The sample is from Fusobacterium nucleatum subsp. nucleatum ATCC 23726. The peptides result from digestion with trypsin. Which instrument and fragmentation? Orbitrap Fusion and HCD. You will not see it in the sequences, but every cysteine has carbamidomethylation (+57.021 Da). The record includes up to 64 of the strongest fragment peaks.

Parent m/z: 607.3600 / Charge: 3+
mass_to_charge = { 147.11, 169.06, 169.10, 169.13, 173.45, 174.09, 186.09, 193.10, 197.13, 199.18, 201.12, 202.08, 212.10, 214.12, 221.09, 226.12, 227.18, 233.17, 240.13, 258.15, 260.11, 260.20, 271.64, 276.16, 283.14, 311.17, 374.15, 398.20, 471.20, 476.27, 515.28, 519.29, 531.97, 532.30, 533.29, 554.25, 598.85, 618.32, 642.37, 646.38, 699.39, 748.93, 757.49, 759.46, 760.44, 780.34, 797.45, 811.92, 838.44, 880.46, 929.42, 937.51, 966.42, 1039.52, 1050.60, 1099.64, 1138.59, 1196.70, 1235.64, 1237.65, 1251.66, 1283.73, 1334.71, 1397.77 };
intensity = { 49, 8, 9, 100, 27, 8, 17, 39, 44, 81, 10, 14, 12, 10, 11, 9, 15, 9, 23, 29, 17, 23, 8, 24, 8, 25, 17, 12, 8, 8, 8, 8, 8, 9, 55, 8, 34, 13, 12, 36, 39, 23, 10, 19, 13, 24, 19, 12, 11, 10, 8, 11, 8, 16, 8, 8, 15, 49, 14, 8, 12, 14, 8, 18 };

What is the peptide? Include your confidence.
IIPVNSPNIDRIEVLK (0.99)

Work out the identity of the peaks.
{"y1": 147.11, "a2": 199.18, "b2": 227.18, "y2": 260.20, "PVN internal": 311.17, "PVNS internal": 398.20, "y14³⁺": 531.97, "y14³⁺+i": 532.30, "y10²⁺": 598.85, "y11²⁺": 642.37, "y12²⁺": 699.39, "y13²⁺": 748.93, "y6": 757.49, "y14²⁺": 797.45, "y9": 1099.64, "y10": 1196.70, "y11": 1283.73, "y12": 1397.77}
Looks chimeric with: MQNPVTGSGGMLIGTVEK [z=3] - b2 260.11, y2 276.16, b3 374.15, b4 471.20, y4 476.27, y5 533.29, y6 646.38, y7 759.46, b10 929.42